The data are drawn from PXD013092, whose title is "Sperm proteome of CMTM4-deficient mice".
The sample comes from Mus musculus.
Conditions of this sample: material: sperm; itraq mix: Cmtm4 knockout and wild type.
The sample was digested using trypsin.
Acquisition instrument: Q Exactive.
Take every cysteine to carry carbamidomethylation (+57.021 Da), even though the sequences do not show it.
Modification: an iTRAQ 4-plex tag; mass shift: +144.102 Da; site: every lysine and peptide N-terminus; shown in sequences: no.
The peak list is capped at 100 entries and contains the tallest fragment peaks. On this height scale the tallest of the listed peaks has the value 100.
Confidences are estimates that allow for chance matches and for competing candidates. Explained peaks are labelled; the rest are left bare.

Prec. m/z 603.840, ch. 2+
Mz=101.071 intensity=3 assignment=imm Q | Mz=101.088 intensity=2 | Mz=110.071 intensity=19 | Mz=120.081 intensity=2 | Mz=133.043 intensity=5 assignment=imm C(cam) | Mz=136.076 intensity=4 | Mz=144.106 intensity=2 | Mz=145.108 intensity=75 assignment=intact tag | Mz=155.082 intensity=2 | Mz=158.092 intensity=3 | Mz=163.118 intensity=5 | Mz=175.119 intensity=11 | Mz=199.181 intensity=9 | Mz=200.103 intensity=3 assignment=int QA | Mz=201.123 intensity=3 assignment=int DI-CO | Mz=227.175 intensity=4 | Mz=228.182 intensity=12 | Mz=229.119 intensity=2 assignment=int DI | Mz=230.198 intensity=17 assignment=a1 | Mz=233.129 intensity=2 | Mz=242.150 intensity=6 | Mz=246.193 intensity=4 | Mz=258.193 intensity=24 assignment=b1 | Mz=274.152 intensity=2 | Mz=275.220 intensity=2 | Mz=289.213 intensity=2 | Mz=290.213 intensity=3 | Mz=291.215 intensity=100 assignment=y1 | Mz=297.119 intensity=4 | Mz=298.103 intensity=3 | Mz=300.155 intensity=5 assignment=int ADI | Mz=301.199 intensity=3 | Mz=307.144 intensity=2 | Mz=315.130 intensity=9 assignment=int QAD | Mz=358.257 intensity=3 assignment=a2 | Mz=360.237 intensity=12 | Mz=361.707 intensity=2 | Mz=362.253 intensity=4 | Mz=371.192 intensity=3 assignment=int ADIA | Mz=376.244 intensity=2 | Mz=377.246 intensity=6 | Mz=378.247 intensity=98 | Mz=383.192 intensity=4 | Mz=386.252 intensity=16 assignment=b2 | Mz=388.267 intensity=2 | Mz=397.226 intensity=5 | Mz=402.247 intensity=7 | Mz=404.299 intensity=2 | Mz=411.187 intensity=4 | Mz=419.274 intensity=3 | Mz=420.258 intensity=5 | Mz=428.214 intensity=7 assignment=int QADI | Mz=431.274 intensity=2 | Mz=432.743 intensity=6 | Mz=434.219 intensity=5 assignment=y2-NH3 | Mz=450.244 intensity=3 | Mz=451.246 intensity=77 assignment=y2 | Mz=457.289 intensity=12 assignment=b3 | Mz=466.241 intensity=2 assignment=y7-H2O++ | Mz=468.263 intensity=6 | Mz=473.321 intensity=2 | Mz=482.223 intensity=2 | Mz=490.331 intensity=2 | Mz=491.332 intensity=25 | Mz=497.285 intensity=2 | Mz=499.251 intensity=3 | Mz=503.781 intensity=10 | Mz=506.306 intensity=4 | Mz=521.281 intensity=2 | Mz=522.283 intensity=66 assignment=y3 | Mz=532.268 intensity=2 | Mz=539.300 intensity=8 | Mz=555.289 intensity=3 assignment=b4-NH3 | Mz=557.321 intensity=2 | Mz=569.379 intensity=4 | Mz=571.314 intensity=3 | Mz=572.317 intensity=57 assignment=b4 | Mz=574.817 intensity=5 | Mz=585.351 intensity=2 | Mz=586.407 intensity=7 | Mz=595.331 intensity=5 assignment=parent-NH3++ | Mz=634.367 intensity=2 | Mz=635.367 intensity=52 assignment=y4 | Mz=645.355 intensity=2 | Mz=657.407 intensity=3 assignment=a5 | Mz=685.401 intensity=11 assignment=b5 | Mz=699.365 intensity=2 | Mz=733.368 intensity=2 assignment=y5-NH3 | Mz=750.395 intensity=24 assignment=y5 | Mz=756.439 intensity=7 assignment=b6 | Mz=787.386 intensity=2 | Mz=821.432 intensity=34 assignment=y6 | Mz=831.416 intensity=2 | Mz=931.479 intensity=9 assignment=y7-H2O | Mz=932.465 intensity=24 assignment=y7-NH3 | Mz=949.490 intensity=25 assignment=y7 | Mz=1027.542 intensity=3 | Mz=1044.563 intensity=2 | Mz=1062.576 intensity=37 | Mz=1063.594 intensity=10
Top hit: IQADIACK
Estimated confidence: high, 99%
Modified residues: only the fixed ones | Elemental formula: C46[13C]6H91N13[15N]2O15S | Backbone bonds with an ion: 7 of 7 | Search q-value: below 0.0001 | Source protein: Tektin-2 (Tekt2, Q922G7) | Protein positions: 373-380 | Neutral mass: 1205.665 Da | Order taken from the database: none